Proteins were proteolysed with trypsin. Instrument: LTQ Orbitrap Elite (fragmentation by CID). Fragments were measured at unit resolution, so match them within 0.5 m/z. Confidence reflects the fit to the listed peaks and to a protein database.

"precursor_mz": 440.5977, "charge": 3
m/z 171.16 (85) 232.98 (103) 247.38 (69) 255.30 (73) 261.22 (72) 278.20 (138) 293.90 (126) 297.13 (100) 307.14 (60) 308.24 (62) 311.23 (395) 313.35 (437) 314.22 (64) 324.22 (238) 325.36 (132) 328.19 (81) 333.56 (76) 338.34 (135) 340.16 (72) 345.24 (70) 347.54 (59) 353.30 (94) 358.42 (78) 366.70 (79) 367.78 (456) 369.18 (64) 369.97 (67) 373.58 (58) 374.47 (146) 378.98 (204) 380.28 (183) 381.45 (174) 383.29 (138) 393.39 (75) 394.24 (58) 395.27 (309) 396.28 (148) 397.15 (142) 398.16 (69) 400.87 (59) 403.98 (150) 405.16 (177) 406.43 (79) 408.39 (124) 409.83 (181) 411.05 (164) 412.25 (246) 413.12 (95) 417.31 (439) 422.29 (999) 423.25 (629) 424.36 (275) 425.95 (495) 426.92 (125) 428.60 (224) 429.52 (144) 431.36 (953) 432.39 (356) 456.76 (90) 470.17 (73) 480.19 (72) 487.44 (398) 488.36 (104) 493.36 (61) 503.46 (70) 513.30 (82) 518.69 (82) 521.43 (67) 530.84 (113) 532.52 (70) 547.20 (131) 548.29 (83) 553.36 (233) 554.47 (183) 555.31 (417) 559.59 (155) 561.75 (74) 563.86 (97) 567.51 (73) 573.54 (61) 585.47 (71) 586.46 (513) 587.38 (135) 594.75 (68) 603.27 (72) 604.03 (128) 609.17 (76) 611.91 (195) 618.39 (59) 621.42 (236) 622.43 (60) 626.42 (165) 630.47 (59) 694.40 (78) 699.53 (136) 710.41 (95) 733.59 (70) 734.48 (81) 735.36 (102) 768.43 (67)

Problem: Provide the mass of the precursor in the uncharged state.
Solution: M = (m/z − 1.00728) × 3 = 1318.771 Da.

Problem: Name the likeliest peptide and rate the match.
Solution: HLQNQLVLLNK [99%]

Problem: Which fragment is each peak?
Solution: 261.22 -> y2; 374.47 -> y3; 487.44 -> y4; 586.46 -> y5; 293.90 -> y5²⁺; 699.53 -> y6; 493.36 -> b4; 621.42 -> b5; 311.23 -> b5²⁺; 734.48 -> b6; 367.78 -> b6²⁺; 417.31 -> b7²⁺; 488.36 -> y4 isotope; 622.43 -> b5 isotope

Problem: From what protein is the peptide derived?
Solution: ATP-dependent helicase/nuclease subunit A (addA, Q18AN9), residues 88 to 98.

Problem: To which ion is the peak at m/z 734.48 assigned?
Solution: mz=734.48; ion=b6; description=the first 6 residues (HLQNQL), charge 1+

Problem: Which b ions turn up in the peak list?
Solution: b4, b5, b6 and b7.

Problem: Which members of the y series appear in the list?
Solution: y2, y3, y4, y5 and y6.